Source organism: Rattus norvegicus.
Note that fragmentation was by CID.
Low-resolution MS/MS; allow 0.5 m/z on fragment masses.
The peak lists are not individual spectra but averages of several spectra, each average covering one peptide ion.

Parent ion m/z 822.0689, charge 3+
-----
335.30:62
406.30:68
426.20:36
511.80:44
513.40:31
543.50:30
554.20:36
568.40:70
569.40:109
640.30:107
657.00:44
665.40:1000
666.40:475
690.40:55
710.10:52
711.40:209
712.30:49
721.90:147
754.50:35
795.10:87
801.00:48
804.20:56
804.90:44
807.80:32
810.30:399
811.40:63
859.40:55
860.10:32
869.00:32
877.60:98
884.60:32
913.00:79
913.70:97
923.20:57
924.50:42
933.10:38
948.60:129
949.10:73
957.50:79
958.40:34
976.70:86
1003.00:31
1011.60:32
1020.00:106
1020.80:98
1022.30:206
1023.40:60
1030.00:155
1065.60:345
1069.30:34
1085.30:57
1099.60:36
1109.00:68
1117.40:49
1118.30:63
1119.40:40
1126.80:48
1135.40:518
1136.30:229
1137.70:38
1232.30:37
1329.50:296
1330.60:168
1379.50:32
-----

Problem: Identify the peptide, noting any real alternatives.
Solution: LVNVSSM(ox)GAM(ox)IPFQM(ox)VAAYASTK
Match probability: 99%

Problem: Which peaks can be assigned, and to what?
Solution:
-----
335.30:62 y3
406.30:68 y4
426.20:36 b4
511.80:44 n/a
513.40:31 b5
543.50:30 n/a
554.20:36 n/a
568.40:70 b11++
569.40:109 y5
640.30:107 y6
657.00:44 n/a
665.40:1000 y12++
666.40:475 n/a
690.40:55 b13++
710.10:52 n/a
711.40:209 y7
712.30:49 y7 isotope
721.90:147 y13++
754.50:35 b14++
795.10:87 y14++
801.00:48 n/a
804.20:56 b8
804.90:44 n/a
807.80:32 n/a
810.30:399 y8
811.40:63 y8 isotope
859.40:55 y16++
860.10:32 n/a
869.00:32 n/a
877.60:98 b16++
884.60:32 n/a
913.00:79 b17++
913.70:97 n/a
923.20:57 n/a
924.50:42 n/a
933.10:38 y17++
948.60:129 b18++
949.10:73 n/a
957.50:79 y9
958.40:34 y9 isotope
976.70:86 y18++
1003.00:31 n/a
1011.60:32 n/a
1020.00:106 y19++
1020.80:98 n/a
1022.30:206 b10
1023.40:60 b10 isotope
1030.00:155 b19++
1065.60:345 b20++
1069.30:34 n/a
1085.30:57 n/a
1099.60:36 n/a
1109.00:68 b21++
1117.40:49 n/a
1118.30:63 n/a
1119.40:40 n/a
1126.80:48 n/a
1135.40:518 b11
1136.30:229 b11 isotope
1137.70:38 n/a
1232.30:37 n/a
1329.50:296 y12
1330.60:168 y12 isotope
1379.50:32 b13
-----

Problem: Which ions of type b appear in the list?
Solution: b4, b5, b8, b10, b11, b13, b14, b16, b17, b18, b19, b20 and b21.

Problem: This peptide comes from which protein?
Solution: Estradiol 17-beta-dehydrogenase 2 (Hsd17b2, Q62730), residues 215 to 237.

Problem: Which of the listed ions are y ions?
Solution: y3, y4, y5, y6, y7, y8, y9, y12, y13, y14, y16, y17, y18 and y19.